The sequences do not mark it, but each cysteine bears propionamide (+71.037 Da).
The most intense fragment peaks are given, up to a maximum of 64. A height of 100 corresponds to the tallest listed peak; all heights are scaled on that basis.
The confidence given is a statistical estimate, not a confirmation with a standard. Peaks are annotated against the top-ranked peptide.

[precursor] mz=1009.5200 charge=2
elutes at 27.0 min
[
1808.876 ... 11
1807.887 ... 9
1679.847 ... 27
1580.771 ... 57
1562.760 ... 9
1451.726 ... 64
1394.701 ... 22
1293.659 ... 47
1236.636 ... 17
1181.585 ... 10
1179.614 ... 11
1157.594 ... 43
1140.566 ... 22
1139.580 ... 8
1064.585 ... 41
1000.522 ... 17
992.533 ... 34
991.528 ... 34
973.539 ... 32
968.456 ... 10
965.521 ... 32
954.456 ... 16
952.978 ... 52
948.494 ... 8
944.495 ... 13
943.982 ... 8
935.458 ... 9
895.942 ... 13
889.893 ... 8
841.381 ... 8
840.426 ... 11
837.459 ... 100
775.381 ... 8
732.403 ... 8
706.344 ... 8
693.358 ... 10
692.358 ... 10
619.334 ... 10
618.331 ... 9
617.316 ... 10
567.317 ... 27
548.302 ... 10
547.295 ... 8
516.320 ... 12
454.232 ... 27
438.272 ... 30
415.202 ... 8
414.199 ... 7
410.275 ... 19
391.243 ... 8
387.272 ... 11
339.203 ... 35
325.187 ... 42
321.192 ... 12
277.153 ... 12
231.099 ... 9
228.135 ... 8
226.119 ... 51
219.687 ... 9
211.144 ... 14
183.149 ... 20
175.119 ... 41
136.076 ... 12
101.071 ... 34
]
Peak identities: 175.119 [y1 +R], 387.272 [y3 +LV], 516.320 [y4 +E], 837.459 [y7 +PSH], 965.521 [y8 +Q], 1064.585 [y9 +V], 1179.614 [y10 +D], 1236.636 [y11 +G], 1293.659 [y12 +G], 1394.701 [y13 +T], 1451.726 [y14 +G], 1580.771 [y15 +E], 1679.847 [y16 +V], 840.426 [y16^2+], 1807.887 [y17 +Q], 952.978 [y18^2+ +P], 211.144 [b2 +LP], 339.203 [b3 +Q], 438.272 [b4 +V], 567.317 [b5 +E], 954.456 [b10], 1181.585 [b12 +VQ], 948.494 [y8-NH3], 1562.760 [y15-H2O], 895.942 [y17-NH3^2+], 943.982 [y18-H2O^2+], 321.192 [b3-H2O], 183.149 [a2], 410.275 [a4], 1000.522 [precursor-H2O^2+], 226.119 [internal PQ], 228.135 [internal QV], 325.187 [internal PQV], 414.199 [internal QVEG], 454.232 [internal PQVE], 101.071 [immonium Q], 1808.876 [y17 isotope]
Matches:
#1 LPQVEGTGGDVQPSHELVR: secure, 99%
Formula: C86H140N26O30; Monoisotopic mass: 2017.0229 Da; Error: +1.3 ppm; Backbone bonds with an ion: 15 of 18; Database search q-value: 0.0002; Observed mass: 2017.025 Da

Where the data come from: The proteins were cleaved with trypsin. MS used: Q Exactive.